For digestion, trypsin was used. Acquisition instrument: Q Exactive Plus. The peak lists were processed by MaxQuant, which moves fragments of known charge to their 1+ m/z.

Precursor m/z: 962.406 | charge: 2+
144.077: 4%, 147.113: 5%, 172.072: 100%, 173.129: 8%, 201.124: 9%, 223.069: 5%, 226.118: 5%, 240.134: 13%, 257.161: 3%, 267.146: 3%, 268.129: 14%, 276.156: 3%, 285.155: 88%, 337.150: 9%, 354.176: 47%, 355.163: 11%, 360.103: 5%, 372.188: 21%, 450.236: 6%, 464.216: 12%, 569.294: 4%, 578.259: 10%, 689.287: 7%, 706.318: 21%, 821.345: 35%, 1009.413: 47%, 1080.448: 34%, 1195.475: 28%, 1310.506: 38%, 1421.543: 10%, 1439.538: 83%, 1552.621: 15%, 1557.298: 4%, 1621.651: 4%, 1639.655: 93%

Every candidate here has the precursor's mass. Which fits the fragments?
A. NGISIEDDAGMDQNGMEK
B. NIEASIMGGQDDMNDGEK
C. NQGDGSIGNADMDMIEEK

Which one? A, NGISIEDDAGMDQNGMEK. Matched ions (b and y): 16 for A, 2 for B and 3 for C.

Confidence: confident, 99%
What each peak is: y1 +K = 147.113; y2 +E = 276.156; y4 +GM = 464.216; y5 +N = 578.259; y6 +Q = 706.318; y7 +D = 821.345; y9 +GM = 1009.413; y10 +A = 1080.448; y11 +D = 1195.475; y12 +D = 1310.506; y13 +E = 1439.538; y14 +I = 1552.621; y15 +S = 1639.655; b2 +NG = 172.072; b3 +I = 285.155; b4 +S = 372.188; y6-17 = 689.287; y13-18 = 1421.543; y15-18 = 1621.651; b3-18 = 267.146; b3-17 = 268.129; b4-18 = 354.176; b4-17 = 355.163; a2 = 144.077; a3 = 257.161; int. IS-28 = 173.129; int. IS = 201.124; int. EDD = 360.103